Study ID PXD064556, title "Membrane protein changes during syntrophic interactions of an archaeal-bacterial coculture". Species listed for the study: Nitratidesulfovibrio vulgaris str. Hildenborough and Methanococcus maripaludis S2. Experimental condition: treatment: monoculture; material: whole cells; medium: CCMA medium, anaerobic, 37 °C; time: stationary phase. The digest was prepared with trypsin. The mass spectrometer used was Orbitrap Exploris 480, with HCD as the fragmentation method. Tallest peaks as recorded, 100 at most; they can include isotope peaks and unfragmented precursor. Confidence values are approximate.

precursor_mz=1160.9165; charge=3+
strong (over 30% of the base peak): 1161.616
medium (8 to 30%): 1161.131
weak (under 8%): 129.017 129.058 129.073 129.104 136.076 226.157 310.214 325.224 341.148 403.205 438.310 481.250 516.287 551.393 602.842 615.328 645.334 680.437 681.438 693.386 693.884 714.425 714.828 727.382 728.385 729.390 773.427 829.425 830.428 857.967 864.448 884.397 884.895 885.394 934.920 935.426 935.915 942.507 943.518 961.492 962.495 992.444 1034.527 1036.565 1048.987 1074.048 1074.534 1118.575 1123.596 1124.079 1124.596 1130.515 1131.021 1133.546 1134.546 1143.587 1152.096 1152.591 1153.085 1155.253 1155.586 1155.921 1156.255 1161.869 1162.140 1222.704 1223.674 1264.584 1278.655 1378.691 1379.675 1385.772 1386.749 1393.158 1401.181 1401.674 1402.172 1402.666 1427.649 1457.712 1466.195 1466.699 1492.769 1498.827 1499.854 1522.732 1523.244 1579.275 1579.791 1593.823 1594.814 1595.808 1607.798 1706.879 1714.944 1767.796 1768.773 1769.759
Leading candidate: KPVLLEPMQSVYINTPQDYMGDGMKEINNR (prob. 99%)
Modified residues: none
Theoretical neutral mass: 3479.6887 Da
Share of listed intensity explained: 22%
Backbone bonds with an ion: 18 of 29
From protein: Elongation factor 2 (fusA, Q6LXI2)
Fragment annotation: parent-NH3+++ 13C 1155.586, b(6) 680.437, y(15)++ 13C 884.895, parent-NH3+++ 13C2 1155.921, parent-NH3+++ 1155.253, y(15)++ 884.397, y(8) 961.492, y(10) 1133.546, b(5) 551.393, y(15)++ 13C2 885.394, parent-NH3+++ 13C3 1156.255, b(6) 13C 681.438, b(4) 438.310, y(8) 13C 962.495, b(11) 1222.704, y(15) 1767.796, y(4) 516.287, b(3) 325.224, y(16)++ 13C 935.426, y(8)++ 481.250, Y immonium 136.076, y(5) 645.334, y(10) 13C 1134.546, y(12) 1427.649, y(11) 1264.584, b(12) 1385.772, internal PQD 341.148, y(6) 773.427, internal PVL 310.214, y(3) 403.205, y(16)++ 934.920, b(11)-H2O++ 602.842, b(2) 226.157, b(13) 1498.827, b(12)++ 13C 693.884, b(12)++ 693.386